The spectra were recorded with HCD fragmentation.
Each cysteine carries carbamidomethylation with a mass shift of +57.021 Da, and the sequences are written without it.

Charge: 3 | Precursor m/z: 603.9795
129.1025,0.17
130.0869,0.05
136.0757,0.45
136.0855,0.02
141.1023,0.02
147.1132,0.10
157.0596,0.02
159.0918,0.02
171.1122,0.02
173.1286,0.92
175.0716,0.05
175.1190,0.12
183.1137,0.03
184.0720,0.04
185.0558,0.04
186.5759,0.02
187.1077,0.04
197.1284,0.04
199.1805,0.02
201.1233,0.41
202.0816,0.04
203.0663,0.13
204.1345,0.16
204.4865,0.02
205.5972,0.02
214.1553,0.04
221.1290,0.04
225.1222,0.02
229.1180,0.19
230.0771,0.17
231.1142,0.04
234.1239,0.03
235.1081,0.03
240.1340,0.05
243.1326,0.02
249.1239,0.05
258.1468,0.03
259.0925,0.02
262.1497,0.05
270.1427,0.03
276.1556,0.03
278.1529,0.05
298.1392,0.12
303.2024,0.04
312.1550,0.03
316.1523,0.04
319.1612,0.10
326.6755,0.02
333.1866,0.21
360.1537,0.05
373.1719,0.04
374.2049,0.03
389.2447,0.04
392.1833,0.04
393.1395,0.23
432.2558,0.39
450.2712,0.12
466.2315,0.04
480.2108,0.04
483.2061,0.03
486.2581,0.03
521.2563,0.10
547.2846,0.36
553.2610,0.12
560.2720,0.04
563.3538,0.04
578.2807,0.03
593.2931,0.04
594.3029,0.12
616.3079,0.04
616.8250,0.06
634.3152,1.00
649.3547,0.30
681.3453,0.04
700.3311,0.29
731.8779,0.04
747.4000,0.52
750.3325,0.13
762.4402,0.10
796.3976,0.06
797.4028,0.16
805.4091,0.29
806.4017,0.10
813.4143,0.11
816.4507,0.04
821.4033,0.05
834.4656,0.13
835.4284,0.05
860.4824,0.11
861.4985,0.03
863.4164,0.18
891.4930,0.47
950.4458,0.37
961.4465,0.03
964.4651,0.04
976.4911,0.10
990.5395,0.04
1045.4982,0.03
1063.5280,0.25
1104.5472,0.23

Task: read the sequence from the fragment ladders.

The neutral mass is 1808.917 Da for the 3+ precursor at m/z 603.9795.

For the y series, read from the C-terminus and start from water plus a proton (19.018):
y1 175.1190: +156.1012 = R
y2 262.1497: +87.0307 = S
y3 333.1866: +71.0369 = A
y4 432.2558: +99.0692 = V
y5 547.2846: +115.0288 = D
y6 634.3152: +87.0306 = S
y7 747.4000: +113.0848 = L/I
y8 860.4824: +113.0824 = L/I
y10 1104.5472: +244.0648 = maybe D + E; order not shown
Difference between MH+ and the last y ion: 705.38 = an unread stretch

b series, reading in from the N-terminus, initial value a proton (1.007):
b2 201.1233: +200.1160 = maybe L/I + S, or T + V; order not shown
b 578.2807: +377.1574 = an unread stretch
b 821.4033: +243.1226 = maybe D + K, or R + S; order not shown
b 950.4458: +129.0425 = E
b 1063.5280: +113.0822 = L/I

The complement of y 1104.5472 lies 128.10 from b 578.2807: K
The complement of y 1104.5472 lies 115.02 from b 821.4033: D

The steps fix <200.1160><377.1574>KDELLSDVASR, where a mass stands for residues that they leave open. L stands for leucine or isoleucine, which have the same mass.

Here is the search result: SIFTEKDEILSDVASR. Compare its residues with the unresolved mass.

SI accounts for the 200.1160 gap (calc. 200.116).
FTE accounts for the 377.1574 gap (calc. 377.159).
Its calculated mass is 1808.916 Da, and the precursor gives 1808.917.

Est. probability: 0.99
Annotated peaks: 634.3152 -> y(6); 173.1286 -> a(2); 747.4000 -> y(7); 201.1233 -> b(2); 432.2558 -> y(4); 950.4458 -> b(8); 547.2846 -> y(5); 805.4091 -> y(14)^2; 1063.5280 -> b(9); 1104.5472 -> y(10); 333.1866 -> y(3); 203.0663 -> int(SD); 298.1392 -> int(LSD-18); 175.1190 -> y(1); 860.4824 -> y(8); 616.8250 -> y(11)^2; 796.3976 -> y(14)-18^2; 249.1239 -> int(FT); 240.1340 -> int(EK-18); 262.1497 -> y(2); 175.0716 -> int(SD-28); 821.4033 -> b(7); 316.1523 -> int(LSD); 231.1142 -> int(FT-18); 616.3079 -> y(6)-18; 681.3453 -> y(12)^2; 373.1719 -> int(EKD); 221.1290 -> int(FT-28); 731.8779 -> y(13)^2; 185.0558 -> int(SD-18); 560.2720 -> b(5)-18; 486.2581 -> y(9)-18^2; 258.1468 -> int(EK); 374.2049 -> y(7)^2; 578.2807 -> b(5); 183.1137 -> b(2)-18; 243.1326 -> int(EI); 225.1222 -> int(EI-18); 171.1122 -> int(VA)